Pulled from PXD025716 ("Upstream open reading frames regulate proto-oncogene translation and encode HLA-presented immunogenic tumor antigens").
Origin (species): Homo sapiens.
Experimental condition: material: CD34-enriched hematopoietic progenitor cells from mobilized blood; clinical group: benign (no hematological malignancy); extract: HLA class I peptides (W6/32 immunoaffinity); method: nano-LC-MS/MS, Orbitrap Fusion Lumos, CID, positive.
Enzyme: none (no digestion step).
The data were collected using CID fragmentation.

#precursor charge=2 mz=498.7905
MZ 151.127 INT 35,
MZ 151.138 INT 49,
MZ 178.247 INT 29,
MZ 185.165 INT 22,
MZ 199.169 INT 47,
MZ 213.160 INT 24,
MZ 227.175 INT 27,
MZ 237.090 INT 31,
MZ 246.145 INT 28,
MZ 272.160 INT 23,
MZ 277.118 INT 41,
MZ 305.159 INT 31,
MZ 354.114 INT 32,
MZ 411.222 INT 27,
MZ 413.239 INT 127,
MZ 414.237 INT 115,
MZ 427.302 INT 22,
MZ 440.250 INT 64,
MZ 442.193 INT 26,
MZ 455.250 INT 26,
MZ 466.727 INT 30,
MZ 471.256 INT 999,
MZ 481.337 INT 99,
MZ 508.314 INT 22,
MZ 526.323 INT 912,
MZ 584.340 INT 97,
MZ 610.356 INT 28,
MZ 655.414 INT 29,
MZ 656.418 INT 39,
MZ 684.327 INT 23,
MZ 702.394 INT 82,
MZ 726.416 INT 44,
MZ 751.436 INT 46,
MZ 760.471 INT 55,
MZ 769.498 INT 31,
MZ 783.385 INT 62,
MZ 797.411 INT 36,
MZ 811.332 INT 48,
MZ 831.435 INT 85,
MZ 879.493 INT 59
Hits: {"VLAELPQQV": "good, 85%", "VLAEIPQQV": "speculative, 10%"}
Modified residues: none | Chemical formula: C45H77N11O14 | Calculated mass: 995.5651 Da | Precursor error: +1.3 ppm | Matched intensity: 65% | Observed mass: 995.566 Da | Order not fixed by the main ion series: V1-L2, A3-E4, P6-Q7
Peak annotations (best match): 471.256 y4; 526.323 b5; 413.239 b4; 584.340 y5; 879.493 b8; 751.436 b7; 246.145 y2; 411.222 int AELP; 213.160 b2; 508.314 b5-H2O; 185.165 a2